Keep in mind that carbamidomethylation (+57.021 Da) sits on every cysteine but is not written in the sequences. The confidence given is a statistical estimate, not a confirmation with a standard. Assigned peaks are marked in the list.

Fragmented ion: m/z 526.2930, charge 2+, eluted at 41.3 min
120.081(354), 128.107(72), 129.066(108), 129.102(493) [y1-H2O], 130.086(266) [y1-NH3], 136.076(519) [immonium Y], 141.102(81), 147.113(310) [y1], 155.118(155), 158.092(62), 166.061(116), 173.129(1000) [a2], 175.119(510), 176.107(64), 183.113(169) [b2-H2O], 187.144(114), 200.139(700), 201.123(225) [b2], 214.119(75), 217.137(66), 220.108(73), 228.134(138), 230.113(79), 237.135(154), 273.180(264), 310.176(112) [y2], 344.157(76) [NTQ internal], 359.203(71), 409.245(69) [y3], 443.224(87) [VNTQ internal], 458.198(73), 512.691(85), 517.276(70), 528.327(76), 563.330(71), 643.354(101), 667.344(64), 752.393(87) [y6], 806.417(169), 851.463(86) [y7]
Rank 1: SIVNTQVYK (prob. 0.99)
Modified residues: none
Calculated mass: 1050.5710 Da
Mass error: +0.5 ppm
Explained intensity: 47%
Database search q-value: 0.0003
Source protein: Sulfotransferase domain-containing protein (TDE_1428, Q73MS9)
Residues: 314-322
Measured neutral mass: 1050.571 Da
Residues whose order the peaks leave open: S1-I2, N4-Q6

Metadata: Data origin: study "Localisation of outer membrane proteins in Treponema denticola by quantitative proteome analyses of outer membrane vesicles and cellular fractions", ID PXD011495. In terms of species, the sample is from Treponema denticola ATCC 35405. Sample conditions: strain: ATCC 35405. Digestion: trypsin. Acquisition was done on Q Exactive.